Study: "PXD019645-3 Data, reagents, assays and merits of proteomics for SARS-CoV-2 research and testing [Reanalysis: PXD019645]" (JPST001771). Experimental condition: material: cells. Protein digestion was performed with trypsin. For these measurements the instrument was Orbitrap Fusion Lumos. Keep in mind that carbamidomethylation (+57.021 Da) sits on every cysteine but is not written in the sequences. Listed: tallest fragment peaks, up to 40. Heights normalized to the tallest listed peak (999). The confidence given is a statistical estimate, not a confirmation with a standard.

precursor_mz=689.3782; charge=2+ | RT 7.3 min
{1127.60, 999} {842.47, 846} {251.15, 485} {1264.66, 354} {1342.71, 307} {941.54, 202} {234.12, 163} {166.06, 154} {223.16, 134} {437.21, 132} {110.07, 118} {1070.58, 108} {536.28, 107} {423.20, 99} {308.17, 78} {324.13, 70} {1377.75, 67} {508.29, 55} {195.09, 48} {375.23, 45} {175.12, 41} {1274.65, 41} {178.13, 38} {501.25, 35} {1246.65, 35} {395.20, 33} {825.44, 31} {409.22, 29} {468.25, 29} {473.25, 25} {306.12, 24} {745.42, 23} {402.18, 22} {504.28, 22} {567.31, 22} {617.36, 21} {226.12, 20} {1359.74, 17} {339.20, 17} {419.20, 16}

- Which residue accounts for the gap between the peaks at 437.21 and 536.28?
  Gap: 99.07 | Match: valine (V) | Residue mass: 99.07

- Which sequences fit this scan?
  - LHGEVPQIEVTR, probability 99%

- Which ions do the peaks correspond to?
  1127.60 → y10+
842.47 → y7+
251.15 → b2+
1264.66 → y11+
941.54 → y8+
223.16 → a2+
437.21 → b4+
110.07 → imm. H
1070.58 → y9+
536.28 → b5+
423.20 → internal HGEV
308.17 → b3+
324.13 → internal HGE
1377.75 → parent+
508.29 → a5+
195.09 → internal HG
375.23 → y3+
175.12 → y1+
1246.65 → y11-H2O+
825.44 → y7-NH3+
409.22 → a4+
468.25 → internal PQIE
306.12 → internal HGE-H2O
745.42 → y6+
504.28 → y4+
567.31 → internal PQIEV
617.36 → y5+
226.12 → internal PQ
339.20 → internal PQI
419.20 → b4-H2O+